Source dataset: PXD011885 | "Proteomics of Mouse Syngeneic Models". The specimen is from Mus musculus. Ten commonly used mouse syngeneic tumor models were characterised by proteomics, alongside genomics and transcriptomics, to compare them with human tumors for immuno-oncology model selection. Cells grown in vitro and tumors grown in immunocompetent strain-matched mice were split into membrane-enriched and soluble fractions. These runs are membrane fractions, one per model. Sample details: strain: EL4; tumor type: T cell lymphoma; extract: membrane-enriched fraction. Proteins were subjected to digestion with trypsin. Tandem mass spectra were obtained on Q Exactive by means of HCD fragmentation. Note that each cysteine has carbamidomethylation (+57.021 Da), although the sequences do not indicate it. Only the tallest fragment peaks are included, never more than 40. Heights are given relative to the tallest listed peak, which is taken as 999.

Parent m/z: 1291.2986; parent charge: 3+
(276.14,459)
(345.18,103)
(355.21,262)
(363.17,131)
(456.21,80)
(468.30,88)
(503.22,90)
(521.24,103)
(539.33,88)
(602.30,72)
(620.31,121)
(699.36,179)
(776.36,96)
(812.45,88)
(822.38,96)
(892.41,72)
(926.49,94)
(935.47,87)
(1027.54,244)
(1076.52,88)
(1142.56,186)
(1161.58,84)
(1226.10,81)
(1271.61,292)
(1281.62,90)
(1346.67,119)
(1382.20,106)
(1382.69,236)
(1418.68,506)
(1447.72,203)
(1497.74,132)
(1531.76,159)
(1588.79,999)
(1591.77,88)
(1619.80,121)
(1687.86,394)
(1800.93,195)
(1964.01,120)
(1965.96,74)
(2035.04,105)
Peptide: LRFQSSAVM[Oxidation]ALQEACEAYLVGLFEDTNLCAIHAK
Estimated probability: 0.90
Mods: oxidation on M9 | Calculated monoisotopic mass: 3870.8743 Da | Precursor mass error: -0.1 ppm | Share of listed intensity explained: 66% | Precursor neutral mass: 3870.874 Da | Peptide ends: one end was not made by the enzyme
Annotation: 1588.79 [y14] | 1418.68 [y12] | 276.14 [int FQ] | 1687.86 [y15] | 1271.61 [y11] | 355.21 [y3] | 1027.54 [y9] | 1800.93 [y16] | 1142.56 [y10] | 699.36 [y6] | 1531.76 [y13] | 363.17 [int FQS] | 1964.01 [y17] | 2035.04 [y18] | 926.49 [y8] | 539.33 [y5] | 468.30 [y4] | 812.45 [y7]